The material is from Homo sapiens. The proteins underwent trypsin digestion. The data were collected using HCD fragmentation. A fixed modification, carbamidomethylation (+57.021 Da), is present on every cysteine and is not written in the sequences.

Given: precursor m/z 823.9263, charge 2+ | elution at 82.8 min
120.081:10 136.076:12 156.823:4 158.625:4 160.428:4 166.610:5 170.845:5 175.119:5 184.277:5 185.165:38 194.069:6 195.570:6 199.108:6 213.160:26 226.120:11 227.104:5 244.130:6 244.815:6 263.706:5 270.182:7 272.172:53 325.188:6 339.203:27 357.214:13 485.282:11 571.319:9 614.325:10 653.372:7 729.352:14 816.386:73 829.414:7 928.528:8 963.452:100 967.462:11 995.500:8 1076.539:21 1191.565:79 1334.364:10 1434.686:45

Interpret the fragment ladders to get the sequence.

Precursor neutral mass is 1645.838 Da (m/z 823.9263, charge state 2+).

From a start of water plus a proton (19.018), the y ions read from the C-terminal end:
y1 175.119: +156.101 = R
y2 272.172: +97.053 = P
y4 485.282: +213.110 = perhaps G + R, or N + V (order unknown)
y5 614.325: +129.043 = E
y6 729.352: +115.027 = D
y7 816.386: +87.034 = S
y8 963.452: +147.066 = F
y9 1076.539: +113.087 = L/I
y10 1191.565: +115.026 = possibly D
y(n) 1434.686: +243.121 = perhaps D + K, or R + S (order unknown)
Subtracting the last y ion from MH+: 212.16 = perhaps L/I + V (order unknown)

The b ladder begins at 1.007 (a proton) and is read from the N-terminus:
b2 213.160: +212.153 = perhaps L/I + V (order unknown)
b3 270.182: +57.022 = G
b4 357.214: +87.032 = S

Across the two ladders, b 357.214 to the complement of y 1191.565: 99.07 = V

Sequence with mass gaps: {212.153}GSV{115.026}LFSDE{213.110}PR. L stands for leucine or isoleucine, which have the same mass.

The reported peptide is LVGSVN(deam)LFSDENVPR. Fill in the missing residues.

- LV: calculated 212.152, observed 212.153
- N(deam): calculated 115.027, observed 115.026
- NV: calculated 213.111, observed 213.110
The peptide's calculated mass is 1645.831 Da.

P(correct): 99%
Matched peaks: immonium F = 120.08, y1 = 175.12, a2 = 185.17, b2 = 213.16, internal-VGS-H2O = 226.12, internal-VGS = 244.13, b3 = 270.18, y2 = 272.17, b4-H2O = 339.20, b4 = 357.21, y4 = 485.28, y5 = 614.33, y6 = 729.35, y7 = 816.39, y8 = 963.45, y9 = 1076.54, y10 = 1191.57, y13 = 1434.69